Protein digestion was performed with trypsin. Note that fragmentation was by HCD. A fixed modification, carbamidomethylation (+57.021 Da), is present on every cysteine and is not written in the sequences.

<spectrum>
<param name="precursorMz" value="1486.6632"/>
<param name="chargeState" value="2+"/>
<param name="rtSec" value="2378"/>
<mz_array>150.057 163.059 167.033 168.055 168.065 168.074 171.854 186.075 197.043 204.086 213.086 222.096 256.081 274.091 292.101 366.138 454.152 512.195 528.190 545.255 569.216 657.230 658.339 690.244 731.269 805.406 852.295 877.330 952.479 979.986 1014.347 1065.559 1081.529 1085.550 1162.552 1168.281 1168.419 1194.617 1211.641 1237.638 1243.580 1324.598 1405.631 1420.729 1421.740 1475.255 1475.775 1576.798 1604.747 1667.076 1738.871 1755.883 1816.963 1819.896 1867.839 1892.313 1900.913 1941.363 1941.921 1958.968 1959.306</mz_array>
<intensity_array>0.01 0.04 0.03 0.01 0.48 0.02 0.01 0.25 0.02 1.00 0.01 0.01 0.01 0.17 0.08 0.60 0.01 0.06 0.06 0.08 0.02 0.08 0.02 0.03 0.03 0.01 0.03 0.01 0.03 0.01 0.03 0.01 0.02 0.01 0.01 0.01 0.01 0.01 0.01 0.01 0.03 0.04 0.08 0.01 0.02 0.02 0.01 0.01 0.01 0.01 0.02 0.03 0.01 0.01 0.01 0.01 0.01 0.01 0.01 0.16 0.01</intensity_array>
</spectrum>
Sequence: YLGNATAIFFLPDEGK, glycosylated (about 1216 Da of glycan, composition uncertain) (prob. 90%)
Observed mass: 2971.312 Da
Explained peaks: ox HexNAc at 204.086 | ox HexHexNAc at 366.138 | ox HexNAc-2H2O at 168.065 | ox HexNAc-H2O at 186.075 | Y1 at 1958.968 | y5 at 545.255 | ox Hex2HexNAc at 528.190 | Y5²⁺ at 1324.598 | Y0 at 1755.883 | Y4²⁺ at 1243.580 | y8 at 952.479 | y6 at 658.339 | b10-NH3 at 1081.529 | Y1²⁺ at 979.986 | y9 at 1065.559 | b11 at 1211.641 | y11 at 1237.638 | Y3²⁺ at 1162.552 | y7 at 805.406 | b11-NH3 at 1194.617 | int. PD at 213.086